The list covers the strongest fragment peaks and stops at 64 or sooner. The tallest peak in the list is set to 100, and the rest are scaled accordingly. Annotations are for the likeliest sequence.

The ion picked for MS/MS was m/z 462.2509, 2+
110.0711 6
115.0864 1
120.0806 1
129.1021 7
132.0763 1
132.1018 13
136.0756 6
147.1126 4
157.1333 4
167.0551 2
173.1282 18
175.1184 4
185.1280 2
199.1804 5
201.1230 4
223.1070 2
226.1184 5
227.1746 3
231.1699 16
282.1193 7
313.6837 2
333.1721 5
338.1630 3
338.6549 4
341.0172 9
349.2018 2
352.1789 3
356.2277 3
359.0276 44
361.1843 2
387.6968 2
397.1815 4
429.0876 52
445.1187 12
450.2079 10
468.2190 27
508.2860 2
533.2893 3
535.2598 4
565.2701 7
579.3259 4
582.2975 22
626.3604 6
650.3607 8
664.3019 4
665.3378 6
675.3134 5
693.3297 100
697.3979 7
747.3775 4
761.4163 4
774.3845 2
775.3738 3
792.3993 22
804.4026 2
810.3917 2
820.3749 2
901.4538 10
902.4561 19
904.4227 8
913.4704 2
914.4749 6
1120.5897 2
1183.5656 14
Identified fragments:
m/z 132.1018: y1
m/z 231.1699: y2
m/z 397.1815: b4
m/z 468.2190: b5
m/z 565.2701: b6
m/z 693.3297: b7
m/z 792.3993: b8
m/z 450.2079: b5-18
m/z 675.3134: b7-18
m/z 338.1630: b7-18^2
m/z 338.6549: b7-17^2
m/z 774.3845: b8-18
m/z 775.3738: b8-17
m/z 387.6968: b8-18^2
m/z 665.3378: a7
m/z 110.0711: H immonium
Top hit: ASHTAPQVL
Assignment confidence: 99%
Mods: none | Monoisotopic mass: 922.4872 Da | Explained intensity: 40% | Backbone bonds with an ion: 5 of 8 | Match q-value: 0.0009 | Protein: Actin-related protein 2/3 complex subunit 2 (Arpc2, Q9CVB6) | Position in protein: 191-199 | Taxon: Mus musculus | Termini: one end was not made by the enzyme | Order taken from the database: A1-T4

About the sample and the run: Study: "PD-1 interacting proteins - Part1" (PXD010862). Sample from Mus musculus. Experimental condition: material: CD4+ effector T cells; extract: Strep-Tactin affinity purification of PD-1 complexes. The enzyme used for digestion was trypsin. The data come from Orbitrap Fusion Lumos. The peak lists were processed by MaxQuant, which moves fragments of known charge to their 1+ m/z.